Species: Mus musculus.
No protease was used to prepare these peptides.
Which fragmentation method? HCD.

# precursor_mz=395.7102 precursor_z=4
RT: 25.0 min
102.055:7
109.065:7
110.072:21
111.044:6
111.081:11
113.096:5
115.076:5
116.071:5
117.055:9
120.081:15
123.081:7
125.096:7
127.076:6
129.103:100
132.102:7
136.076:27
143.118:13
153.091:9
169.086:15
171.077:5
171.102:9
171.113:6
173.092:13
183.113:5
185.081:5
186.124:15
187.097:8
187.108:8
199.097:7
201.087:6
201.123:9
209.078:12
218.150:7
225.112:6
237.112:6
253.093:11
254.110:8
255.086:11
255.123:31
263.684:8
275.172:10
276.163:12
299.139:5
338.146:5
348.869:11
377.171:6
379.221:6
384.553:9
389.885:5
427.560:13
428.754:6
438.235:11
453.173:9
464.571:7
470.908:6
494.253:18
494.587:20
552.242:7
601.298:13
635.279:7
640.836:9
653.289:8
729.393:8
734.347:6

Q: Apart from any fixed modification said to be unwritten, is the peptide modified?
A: None to report.

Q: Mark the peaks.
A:
102.06	E immonium
110.07	H immonium
136.08	Y immonium
143.12	a2
171.11	b2
201.12	y2-NH3
218.15	y2
275.17	y3
338.15	int AEH
427.56	y11(3+)
438.24	y4
453.17	int AEHD
494.25	y13(3+)
494.59	y13(3+)+i
552.24	b5
601.30	y5
640.84	y11(2+)
729.39	y6
734.35	b7-H2O

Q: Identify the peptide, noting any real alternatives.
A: VAEHDVTVKYYGKA
Probability correct: 98%

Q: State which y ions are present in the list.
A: y2, y3, y4, y5, y6, y11 and y13.